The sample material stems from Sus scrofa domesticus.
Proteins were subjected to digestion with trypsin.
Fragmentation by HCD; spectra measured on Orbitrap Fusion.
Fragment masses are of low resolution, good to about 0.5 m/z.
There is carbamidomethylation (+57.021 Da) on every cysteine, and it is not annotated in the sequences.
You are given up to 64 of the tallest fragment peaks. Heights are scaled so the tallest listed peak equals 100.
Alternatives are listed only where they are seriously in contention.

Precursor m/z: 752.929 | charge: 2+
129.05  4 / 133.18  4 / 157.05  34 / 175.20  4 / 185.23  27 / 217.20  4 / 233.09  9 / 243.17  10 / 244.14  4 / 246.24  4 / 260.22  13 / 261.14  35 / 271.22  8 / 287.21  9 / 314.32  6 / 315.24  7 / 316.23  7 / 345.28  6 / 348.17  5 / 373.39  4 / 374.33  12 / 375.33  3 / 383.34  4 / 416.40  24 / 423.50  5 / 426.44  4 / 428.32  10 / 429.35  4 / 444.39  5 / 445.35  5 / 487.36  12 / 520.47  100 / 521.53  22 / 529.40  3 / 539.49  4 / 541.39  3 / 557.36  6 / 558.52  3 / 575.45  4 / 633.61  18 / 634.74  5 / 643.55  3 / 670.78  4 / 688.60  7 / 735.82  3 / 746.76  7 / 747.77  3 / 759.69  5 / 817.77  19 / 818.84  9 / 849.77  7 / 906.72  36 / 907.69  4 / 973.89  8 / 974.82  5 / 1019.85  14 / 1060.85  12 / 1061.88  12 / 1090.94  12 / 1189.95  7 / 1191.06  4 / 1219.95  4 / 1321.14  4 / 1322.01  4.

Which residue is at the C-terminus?
Lysine (K)

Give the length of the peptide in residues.
The peptide is 14 residues long.

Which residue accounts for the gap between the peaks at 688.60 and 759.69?
A residue mass of 71.04, that of alanine (A), matches the observed gap of 71.09.

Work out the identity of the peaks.
260.22 is y2; 423.50 is y3; 520.47 is y4; 633.61 is y5; 746.76 is y6; 817.77 is y7; 973.89 is y9; 487.36 is y9++; 1060.85 is y10; 1189.95 is y11; 185.23 is b2; 316.23 is b3; 445.35 is b4; 688.60 is b7; 759.69 is b8; 428.32 is b4-NH3; 157.05 is a2; 429.35 is b4-NH3 isotope; 521.53 is y4 isotope; 634.74 is y5 isotope; 747.77 is y6 isotope; 818.84 is y7 isotope; 974.82 is y9 isotope; 1191.06 is y11 isotope

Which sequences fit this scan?
AIMESGVAIIPYLK (0.99)

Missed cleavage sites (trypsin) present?
No.

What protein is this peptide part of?
Carboxylic ester hydrolase (A0A4X1UCE7), residues 280 to 293 (not unique: other genes encoding it, 4).

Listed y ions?
y2, y3, y4, y5, y6, y7, y9, y10 and y11.

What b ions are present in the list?
b2, b3, b4, b7 and b8.